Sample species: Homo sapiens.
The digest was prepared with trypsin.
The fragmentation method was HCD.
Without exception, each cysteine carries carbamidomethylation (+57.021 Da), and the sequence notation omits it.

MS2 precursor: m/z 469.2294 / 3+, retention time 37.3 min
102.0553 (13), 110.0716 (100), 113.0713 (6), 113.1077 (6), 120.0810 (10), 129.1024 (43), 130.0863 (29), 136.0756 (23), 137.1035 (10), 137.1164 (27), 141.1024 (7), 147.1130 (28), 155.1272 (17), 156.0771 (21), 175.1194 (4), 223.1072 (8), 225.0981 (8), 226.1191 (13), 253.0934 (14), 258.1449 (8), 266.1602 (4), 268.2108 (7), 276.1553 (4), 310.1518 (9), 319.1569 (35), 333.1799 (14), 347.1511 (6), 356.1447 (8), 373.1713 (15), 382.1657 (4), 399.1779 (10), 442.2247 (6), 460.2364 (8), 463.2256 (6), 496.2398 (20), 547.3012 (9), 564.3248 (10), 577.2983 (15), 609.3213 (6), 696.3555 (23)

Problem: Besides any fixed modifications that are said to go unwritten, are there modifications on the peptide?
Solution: None to report.

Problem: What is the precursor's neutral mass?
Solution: M = (m/z − 1.00728) × 3 = 1404.666 Da.

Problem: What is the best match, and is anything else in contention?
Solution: HNGTGDKSIYGEK, 0.99

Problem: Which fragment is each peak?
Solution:
102.06 → Imm-E
110.07 → Imm-H
129.10 → y1-H2O
130.09 → y1-NH3
136.08 → Imm-Y
147.11 → y1
225.10 → b5-H2O 2+
258.14 → y2-H2O
276.16 → y2
333.18 → y3
347.15 → b7-NH3 2+
399.18 → b8 2+
463.23 → parent-H2O 3+
496.24 → y4
609.32 → y5
696.36 → y6

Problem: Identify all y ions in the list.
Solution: y1, y2, y3, y4, y5 and y6.

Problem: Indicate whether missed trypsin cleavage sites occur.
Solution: The missed-cleavage count is 1, with no cut after K7.

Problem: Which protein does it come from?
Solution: Peptidyl-prolyl cis-trans isomerase A-like 4A (PPIAL4A, Q9Y536), residues 70 to 82.

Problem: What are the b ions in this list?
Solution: b8.